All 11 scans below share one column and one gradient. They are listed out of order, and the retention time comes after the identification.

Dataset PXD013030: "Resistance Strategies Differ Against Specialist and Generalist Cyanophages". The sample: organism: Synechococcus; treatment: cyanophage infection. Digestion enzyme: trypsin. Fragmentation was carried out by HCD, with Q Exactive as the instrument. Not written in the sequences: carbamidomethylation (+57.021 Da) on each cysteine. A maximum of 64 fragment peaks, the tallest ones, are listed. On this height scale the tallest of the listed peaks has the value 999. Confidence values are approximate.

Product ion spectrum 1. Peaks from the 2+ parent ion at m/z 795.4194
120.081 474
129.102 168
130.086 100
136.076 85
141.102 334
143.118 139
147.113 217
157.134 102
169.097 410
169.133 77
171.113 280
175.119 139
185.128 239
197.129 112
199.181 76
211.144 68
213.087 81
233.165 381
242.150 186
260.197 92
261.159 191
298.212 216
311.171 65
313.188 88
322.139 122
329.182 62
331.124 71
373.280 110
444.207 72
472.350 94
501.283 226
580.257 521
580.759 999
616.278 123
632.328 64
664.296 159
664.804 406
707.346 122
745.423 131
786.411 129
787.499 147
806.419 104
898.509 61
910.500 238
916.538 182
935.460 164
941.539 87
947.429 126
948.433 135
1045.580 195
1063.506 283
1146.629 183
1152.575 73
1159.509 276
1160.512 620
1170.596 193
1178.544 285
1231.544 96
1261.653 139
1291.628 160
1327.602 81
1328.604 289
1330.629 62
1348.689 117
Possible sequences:
- LGASDTEESLDVLIK (prob. 99%)
Fragment annotation:
* 171.113 = b2
* 147.113 = y1
* 1045.580 = y9
* 242.150 = b3
* 1146.629 = y10
* 916.538 = y8
* 129.102 = y1-H2O
* 787.499 = y7
* 143.118 = a2
* 1261.653 = y11
* 786.411 = precursor-H2O++
* 1348.689 = y12
* 373.280 = y3
* 130.086 = y1-NH3
* 472.350 = y4
* 260.197 = y2
* 444.207 = b5
* 331.124 = int. GASD
* 311.171 = b4-H2O
* 1330.629 = b13
* 329.182 = b4
Retention time: 168.7 min

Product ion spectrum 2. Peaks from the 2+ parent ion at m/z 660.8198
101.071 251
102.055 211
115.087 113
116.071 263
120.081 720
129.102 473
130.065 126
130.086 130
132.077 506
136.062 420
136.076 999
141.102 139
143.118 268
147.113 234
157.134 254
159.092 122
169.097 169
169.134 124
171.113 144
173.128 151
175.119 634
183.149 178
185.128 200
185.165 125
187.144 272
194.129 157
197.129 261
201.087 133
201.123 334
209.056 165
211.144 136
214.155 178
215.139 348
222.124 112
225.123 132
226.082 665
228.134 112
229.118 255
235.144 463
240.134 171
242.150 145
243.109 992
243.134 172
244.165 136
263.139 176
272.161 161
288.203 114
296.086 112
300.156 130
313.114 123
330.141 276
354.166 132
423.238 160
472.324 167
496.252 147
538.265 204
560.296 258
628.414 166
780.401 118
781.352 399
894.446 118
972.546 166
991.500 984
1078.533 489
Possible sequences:
- NQSPIGWDFTR (prob. 99%)
Fragment annotation:
* 243.109 = b2
* 991.500 = y8
* 120.081 = immonium F
* 226.082 = b2-NH3
* 175.119 = y1
* 1078.533 = y9
* 330.141 = b3
* 101.071 = immonium Q
* 538.265 = y4
* 423.238 = y3
* 496.252 = y8++
* 354.166 = y5-NH3++
* 313.114 = b3-NH3
* 159.092 = immonium W
* 894.446 = y7
Retention time: 152.7 min

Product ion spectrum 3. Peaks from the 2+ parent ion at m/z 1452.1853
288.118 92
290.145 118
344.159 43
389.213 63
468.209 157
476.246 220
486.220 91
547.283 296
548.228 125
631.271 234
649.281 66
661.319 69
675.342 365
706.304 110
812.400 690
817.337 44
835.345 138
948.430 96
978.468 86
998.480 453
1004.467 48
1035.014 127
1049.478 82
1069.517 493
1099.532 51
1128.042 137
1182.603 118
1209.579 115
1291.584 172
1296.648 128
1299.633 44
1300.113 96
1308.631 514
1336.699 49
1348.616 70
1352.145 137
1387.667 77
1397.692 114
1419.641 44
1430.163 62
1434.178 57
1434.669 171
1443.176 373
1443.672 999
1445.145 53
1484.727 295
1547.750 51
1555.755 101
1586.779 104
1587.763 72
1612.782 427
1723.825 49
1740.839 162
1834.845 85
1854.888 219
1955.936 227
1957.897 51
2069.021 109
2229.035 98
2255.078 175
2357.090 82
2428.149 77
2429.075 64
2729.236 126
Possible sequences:
- [Acetyl]-SASPTYGELTNQGASTNIAWHQASVDR (prob. 99%)
Fragment annotation:
* 1443.672 = precursor-NH3++
* 812.400 = y7
* 1308.631 = y24++
* 1069.517 = y9
* 998.480 = y8
* 1612.782 = y15
* 1443.176 = precursor-H2O++
* 675.342 = y6
* 547.283 = y5
* 1484.727 = y13
* 631.271 = b6-H2O
* 1955.936 = y18
* 476.246 = y4
* 1854.888 = y17
* 2255.078 = y21
* 1291.584 = b12
* 1740.839 = y16
* 468.209 = b5-H2O
* 835.345 = b8
* 1128.042 = y21++
* 1352.145 = y25++
* 1296.648 = y11
* 1035.014 = y19++
* 2729.236 = b26
* 290.145 = y2
* 1182.603 = y10
* 1209.579 = y22++
* 1397.692 = y12
* 706.304 = b7
* 2069.021 = y19
* 1555.755 = y14
* 2229.035 = b21
* 948.430 = b9
* 1300.113 = y24-NH3++
* 288.118 = b3
* 486.220 = b5
* 978.468 = y18++
* 1834.845 = b18
* 1049.478 = b10
* 2357.090 = b22
* 1387.667 = y26++
* 1348.616 = b13
* 661.319 = int. PTYGEL
* 649.281 = b6
* 389.213 = y3
* 1099.532 = y20++
* 1723.825 = y16-NH3
* 817.337 = b8-H2O
* 1419.641 = b14
* 1299.633 = y24-H2O++
* 344.159 = int. TNQ
Retention time: 155.3 min

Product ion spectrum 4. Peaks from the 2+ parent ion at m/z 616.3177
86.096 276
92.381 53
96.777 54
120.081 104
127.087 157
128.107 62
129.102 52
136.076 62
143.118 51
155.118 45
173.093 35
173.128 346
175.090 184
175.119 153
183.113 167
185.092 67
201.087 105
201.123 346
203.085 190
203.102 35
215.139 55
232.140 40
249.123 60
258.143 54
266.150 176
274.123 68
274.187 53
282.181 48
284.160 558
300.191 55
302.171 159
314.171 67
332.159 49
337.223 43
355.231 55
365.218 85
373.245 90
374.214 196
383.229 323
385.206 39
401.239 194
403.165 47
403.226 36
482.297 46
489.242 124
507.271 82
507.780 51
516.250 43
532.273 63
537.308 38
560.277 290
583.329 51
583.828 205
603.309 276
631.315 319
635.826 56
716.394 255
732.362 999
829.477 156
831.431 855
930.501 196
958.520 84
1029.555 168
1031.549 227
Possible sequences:
- AMAELIAEEVR (prob. 90%)
Fragment annotation:
* 603.309 = y5
* 86.096 = immonium L/I
* 716.394 = y6
* 203.085 = b2
* 175.090 = a2
* 1029.555 = y9
* 829.477 = y7
* 175.119 = y1
* 958.520 = y8
* 274.123 = b3
* 314.171 = int. AEL
* 532.273 = y4
* 274.187 = y2
* 403.165 = b4
* 516.250 = b5
* 403.226 = y3
Retention time: 152.9 min

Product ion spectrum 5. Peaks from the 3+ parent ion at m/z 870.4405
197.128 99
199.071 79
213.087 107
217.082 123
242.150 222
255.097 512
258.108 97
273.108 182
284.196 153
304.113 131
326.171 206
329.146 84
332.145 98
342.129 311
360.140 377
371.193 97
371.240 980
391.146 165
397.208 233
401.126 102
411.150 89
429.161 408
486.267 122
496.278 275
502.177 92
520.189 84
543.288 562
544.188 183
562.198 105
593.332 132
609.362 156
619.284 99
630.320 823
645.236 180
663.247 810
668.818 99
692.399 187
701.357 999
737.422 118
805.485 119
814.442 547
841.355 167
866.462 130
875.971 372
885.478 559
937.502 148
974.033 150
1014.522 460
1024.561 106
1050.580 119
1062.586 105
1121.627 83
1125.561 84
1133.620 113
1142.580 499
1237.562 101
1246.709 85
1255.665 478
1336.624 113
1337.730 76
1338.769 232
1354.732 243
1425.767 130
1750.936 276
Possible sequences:
- [Acetyl]-TESSDTPVPDLAVLQEAIASGDPVR (prob. 99%)
Fragment annotation:
* 701.357 = y7
* 371.240 = y3
* 630.320 = y6
* 663.247 = b6
* 543.288 = y5
* 885.478 = y9
* 814.442 = y8
* 255.097 = b2-H2O
* 1142.580 = y11
* 1255.665 = y12
* 1014.522 = y10
* 429.161 = b4-H2O
* 360.140 = b3
* 875.971 = y17++
* 342.129 = b3-H2O
* 1750.936 = y17
* 496.278 = int. PDLAV
* 1354.732 = y13
* 397.208 = int. PDLA
* 242.150 = int. LQ
* 326.171 = int. PDL
* 544.188 = b5-H2O
* 273.108 = b2
* 645.236 = b6-H2O
* 841.355 = b8-H2O
* 391.146 = int. SSDT
* 609.362 = int. PDLAVL
* 284.196 = int. LAV
* 974.033 = y19++
* 593.332 = int. PVPDLA
* 304.113 = int. ESS
* 1425.767 = y14
* 217.082 = int. ES
* 486.267 = y4
* 1336.624 = b13-H2O
* 213.087 = int. PD
* 1024.561 = y20++
* 562.198 = b5
* 1237.562 = b12-H2O
* 197.128 = int. PV
* 332.145 = a3
* 371.193 = int. LQE
* 258.108 = int. QE
* 329.146 = int. QEA
* 1125.561 = y11-NH3
* 199.071 = int. ES-H2O
Retention time: 225.6 min

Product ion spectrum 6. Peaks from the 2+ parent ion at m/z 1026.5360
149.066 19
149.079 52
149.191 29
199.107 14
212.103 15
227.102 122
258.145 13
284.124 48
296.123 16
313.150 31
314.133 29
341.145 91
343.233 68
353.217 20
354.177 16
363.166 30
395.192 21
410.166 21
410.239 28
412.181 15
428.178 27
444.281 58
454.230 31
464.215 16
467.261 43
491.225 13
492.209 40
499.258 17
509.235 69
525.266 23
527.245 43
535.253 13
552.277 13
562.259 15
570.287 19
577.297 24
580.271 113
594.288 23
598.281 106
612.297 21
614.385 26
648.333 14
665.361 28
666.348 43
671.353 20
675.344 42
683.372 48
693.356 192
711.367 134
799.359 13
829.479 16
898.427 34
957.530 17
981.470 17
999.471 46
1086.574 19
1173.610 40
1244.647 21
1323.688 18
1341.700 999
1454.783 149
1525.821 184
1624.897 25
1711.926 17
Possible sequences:
- GGPESVALPASEQSQAVTPVK (prob. 99%)
Fragment annotation:
* 1341.700 = y13
* 693.356 = b8-H2O
* 1525.821 = y15
* 1454.783 = y14
* 711.367 = b8
* 227.102 = int. PE
* 580.271 = b7-H2O
* 598.281 = b7
* 341.145 = b4
* 509.235 = b6-H2O
* 343.233 = y3
* 444.281 = y4
* 683.372 = a8
* 284.124 = int. GPE
* 527.245 = b6
* 1173.610 = y11
* 313.150 = a4
* 314.133 = int. PES
* 428.178 = b5
* 614.385 = y6
* 1624.897 = y16
* 1244.647 = y12
* 410.166 = b5-H2O
* 671.353 = y13++
* 353.217 = int. ALPA
* 570.287 = a7
* 1086.574 = y10
* 1323.688 = y13-H2O
* 1711.926 = y17
* 957.530 = y9
* 296.123 = int. PES-H2O
* 829.479 = y8
* 212.103 = b3
* 199.107 = int. TP
* 258.145 = int. SVA
Retention time: 122.2 min

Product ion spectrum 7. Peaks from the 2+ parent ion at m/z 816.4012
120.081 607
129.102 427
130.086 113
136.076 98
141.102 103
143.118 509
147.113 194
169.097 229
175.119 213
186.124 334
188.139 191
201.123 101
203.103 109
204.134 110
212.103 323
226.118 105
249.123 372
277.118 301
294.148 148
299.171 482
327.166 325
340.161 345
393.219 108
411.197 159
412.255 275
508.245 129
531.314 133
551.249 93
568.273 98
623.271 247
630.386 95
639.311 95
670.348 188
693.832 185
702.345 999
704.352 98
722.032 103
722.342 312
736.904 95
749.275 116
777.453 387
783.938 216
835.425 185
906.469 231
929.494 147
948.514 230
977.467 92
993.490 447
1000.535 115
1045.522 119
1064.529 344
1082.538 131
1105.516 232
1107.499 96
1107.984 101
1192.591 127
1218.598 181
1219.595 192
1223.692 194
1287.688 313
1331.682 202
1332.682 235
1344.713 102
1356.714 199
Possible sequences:
- LDPNQASALVDDVM[Oxidation]K (prob. 99%)
Fragment annotation:
* 702.345 = y13++
* 993.490 = y9
* 129.102 = y1-H2O
* 340.161 = int. PNQ
* 1064.529 = y10
* 722.342 = y6
* 277.118 = y2-NH3
* 623.271 = y5
* 906.469 = y8
* 147.113 = y1
* 670.348 = y13-CH4SO++
* 835.425 = y7
* 693.832 = y13-NH3++
* 411.197 = int. PNQA
* 294.148 = y2
* 929.494 = y9-CH4SO
* 508.245 = y4
* 1192.591 = y11
* 1000.535 = y10-CH4SO
* 130.086 = y1-NH3
* 393.219 = y3
* 201.123 = a2
* 568.273 = b5
* 639.311 = b6
* 551.249 = b5-NH3
Retention time: 149.5 min

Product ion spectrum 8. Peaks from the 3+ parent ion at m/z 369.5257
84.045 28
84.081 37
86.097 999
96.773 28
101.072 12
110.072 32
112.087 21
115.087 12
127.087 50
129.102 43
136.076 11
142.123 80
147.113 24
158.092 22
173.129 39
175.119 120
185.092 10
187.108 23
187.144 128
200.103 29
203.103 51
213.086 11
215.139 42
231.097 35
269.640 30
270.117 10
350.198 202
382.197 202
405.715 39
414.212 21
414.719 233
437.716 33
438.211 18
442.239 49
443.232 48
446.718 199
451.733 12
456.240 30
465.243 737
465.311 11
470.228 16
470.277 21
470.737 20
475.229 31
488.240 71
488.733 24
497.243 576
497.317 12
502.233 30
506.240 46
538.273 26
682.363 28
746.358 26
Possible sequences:
- ITETRPM[Oxidation]SR (prob. 99%)
Fragment annotation:
* 86.097 = immonium L/I
* 465.243 = y8-CH4SO++
* 497.243 = y8++
* 414.719 = y7-CH4SO++
* 350.198 = y6-CH4SO++
* 382.197 = y6++
* 446.718 = y7++
* 187.144 = a2
* 175.119 = y1
* 488.240 = y8-H2O++
* 203.103 = int. TE-CO
* 442.239 = y4-CH4SO
* 506.240 = y4
* 215.139 = b2
* 231.097 = int. TE
* 437.716 = y7-H2O++
* 84.045 = immonium E-H2O
* 746.358 = y6-NH3
* 488.733 = y8-NH3++
* 158.092 = y1-NH3
* 112.087 = immonium R-NH3
* 414.212 = b7-H2O++
* 213.086 = int. TE-H2O
Retention time: 43.1 min

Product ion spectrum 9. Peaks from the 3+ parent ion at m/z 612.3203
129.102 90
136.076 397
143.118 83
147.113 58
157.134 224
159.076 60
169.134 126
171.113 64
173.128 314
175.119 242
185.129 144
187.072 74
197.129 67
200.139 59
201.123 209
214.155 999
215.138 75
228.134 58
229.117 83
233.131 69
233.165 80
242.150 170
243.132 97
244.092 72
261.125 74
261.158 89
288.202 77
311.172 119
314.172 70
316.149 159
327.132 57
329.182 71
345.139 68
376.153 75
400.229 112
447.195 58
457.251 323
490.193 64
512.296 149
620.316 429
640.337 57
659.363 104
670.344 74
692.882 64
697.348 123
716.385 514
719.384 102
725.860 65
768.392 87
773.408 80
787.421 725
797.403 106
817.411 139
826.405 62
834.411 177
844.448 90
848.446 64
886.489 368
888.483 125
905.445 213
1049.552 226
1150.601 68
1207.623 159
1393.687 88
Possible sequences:
- LEAIDQFLADVYGPQR (prob. 90%)
Fragment annotation:
* 620.316 = y5
* 136.076 = immonium Y
* 457.251 = y4
* 175.119 = y1
* 905.445 = y8
* 834.411 = y7
* 817.411 = b7
* 400.229 = y3
* 719.384 = y6
* 243.132 = b2
* 215.138 = a2
* 670.344 = b6
* 314.172 = b3
Retention time: 223.2 min

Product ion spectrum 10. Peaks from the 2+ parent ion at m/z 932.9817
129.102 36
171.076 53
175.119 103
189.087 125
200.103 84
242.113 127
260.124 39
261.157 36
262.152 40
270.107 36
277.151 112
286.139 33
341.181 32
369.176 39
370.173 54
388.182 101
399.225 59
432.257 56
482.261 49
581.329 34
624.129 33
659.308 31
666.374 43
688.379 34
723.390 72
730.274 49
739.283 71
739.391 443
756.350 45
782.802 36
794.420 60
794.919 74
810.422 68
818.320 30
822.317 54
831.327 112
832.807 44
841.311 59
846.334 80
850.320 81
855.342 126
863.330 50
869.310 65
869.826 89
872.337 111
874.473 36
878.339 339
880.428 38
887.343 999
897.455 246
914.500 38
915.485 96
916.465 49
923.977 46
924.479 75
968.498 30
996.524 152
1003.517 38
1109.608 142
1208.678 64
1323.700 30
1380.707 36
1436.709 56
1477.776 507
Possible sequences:
- STAQPGDVLVSSGPHGLSR (prob. 99%)
Fragment annotation:
* 1477.776 = y15
* 739.391 = y15++
* 897.455 = y9
* 996.524 = y10
* 1109.608 = y11
* 242.113 = b3-H2O
* 189.087 = b2
* 175.119 = y1
* 388.182 = b4
* 200.103 = int. AQ
* 924.479 = precursor-H2O++ M+1
* 794.919 = y16-H2O++ M+1
* 723.390 = y7
* 810.422 = y8
* 1208.678 = y12
* 794.420 = y16-H2O++
* 432.257 = y4
* 370.173 = b4-H2O
* 171.076 = b2-H2O
* 482.261 = int. PGDVL
* 923.977 = precursor-H2O++
* 756.350 = b8
* 666.374 = y6
* 262.152 = y2
* 260.124 = b3
* 369.176 = int. PGDV
* 880.428 = y9-NH3
* 270.107 = int. PGD
* 581.329 = int. PGDVLV
* 968.498 = b10
* 1323.700 = y13
Retention time: 109.3 min

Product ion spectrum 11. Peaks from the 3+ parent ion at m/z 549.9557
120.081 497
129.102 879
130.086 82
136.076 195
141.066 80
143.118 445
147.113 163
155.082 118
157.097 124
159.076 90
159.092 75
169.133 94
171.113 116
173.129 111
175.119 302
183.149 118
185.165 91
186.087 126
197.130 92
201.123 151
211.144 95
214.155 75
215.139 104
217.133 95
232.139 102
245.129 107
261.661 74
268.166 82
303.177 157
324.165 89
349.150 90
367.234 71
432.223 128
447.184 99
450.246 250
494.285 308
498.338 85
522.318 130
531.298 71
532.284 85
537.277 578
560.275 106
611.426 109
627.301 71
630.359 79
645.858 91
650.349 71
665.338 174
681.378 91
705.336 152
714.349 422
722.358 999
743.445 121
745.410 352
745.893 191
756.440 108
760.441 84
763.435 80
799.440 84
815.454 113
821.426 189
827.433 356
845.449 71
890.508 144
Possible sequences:
- LEGM[Oxidation]LPGLVGQSFAGR (prob. 99%)
Fragment annotation:
* 722.358 = y7
* 129.102 = int. VG-CO
* 537.277 = y5
* 120.081 = immonium F
* 143.118 = int. GL-CO
* 714.349 = b7
* 827.433 = b8
* 175.119 = y1
* 450.246 = y4
* 821.426 = y8
* 665.338 = y6
* 303.177 = y3
* 705.336 = y7-NH3
* 186.087 = int. GQ
* 157.097 = int. VG
* 155.082 = int. PG
* 183.149 = int. LP-CO
* 171.113 = int. GL
* 560.275 = b5
* 215.139 = a2
* 232.139 = y2
* 211.144 = int. LP
* 324.165 = y6-H2O++
* 532.284 = a5
* 799.440 = a8
* 268.166 = int. LPG
* 763.435 = b8-CH4SO
* 367.234 = int. PGLV
* 650.349 = b7-CH4SO
Retention time: 164.4 min